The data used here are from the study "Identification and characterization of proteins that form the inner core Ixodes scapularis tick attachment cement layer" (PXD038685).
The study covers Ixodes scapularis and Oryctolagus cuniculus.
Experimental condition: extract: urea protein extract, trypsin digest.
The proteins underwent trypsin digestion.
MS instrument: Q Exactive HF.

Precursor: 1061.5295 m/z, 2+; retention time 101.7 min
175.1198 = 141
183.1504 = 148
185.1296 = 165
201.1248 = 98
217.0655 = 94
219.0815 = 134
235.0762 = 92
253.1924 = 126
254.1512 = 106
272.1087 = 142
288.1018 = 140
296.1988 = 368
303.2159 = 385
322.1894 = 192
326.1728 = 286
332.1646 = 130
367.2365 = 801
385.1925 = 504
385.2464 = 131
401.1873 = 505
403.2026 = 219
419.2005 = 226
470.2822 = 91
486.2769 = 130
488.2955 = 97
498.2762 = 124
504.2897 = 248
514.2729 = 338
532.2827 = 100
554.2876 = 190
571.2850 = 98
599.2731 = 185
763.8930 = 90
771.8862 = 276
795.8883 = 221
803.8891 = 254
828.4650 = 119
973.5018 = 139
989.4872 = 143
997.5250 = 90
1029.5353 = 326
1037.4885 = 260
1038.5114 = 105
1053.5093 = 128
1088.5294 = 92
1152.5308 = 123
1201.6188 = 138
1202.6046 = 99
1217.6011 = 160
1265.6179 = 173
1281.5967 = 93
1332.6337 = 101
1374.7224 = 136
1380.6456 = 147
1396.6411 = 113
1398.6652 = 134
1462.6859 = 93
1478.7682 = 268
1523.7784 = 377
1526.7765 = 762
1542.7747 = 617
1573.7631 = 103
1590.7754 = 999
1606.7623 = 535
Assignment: IAM(ox)SIPIDIDAGM(ox)NMVDRK
Assignment confidence: 55%
Not ruled out: IAM(ox)SIPIDIDAGMNM(ox)VDRK (confidence 40%)
These differ only in where the modification sits.
Protein: Putative vitellogenin-1 (A0A4D5RFE2)
Taxon: Ixodes scapularis
Marked peaks, assuming the first: 303.2159 (y2 +RK); 1037.4885 (y9); 1152.5308 (y10 +D); 1265.6179 (y11 +I); 1380.6456 (y12 +D); 1590.7754 (y14 +PI); 795.8883 (y14²⁺); 185.1296 (b2 +IA); 332.1646 (b3 +M(ox)); 419.2005 (b4 +S); 532.2827 (b5 +I); 1088.5294 (y10-CH4SO); 1526.7765 (y14-CH4SO); 1573.7631 (y14-NH3); 763.8930 (y14-CH4SO²⁺); 401.1873 (b4-H2O); 514.2729 (b5-H2O); 504.2897 (a5); 1029.5353 (parent-CH4SO²⁺); 326.1728 (int PID); 554.2876 (int PIDID)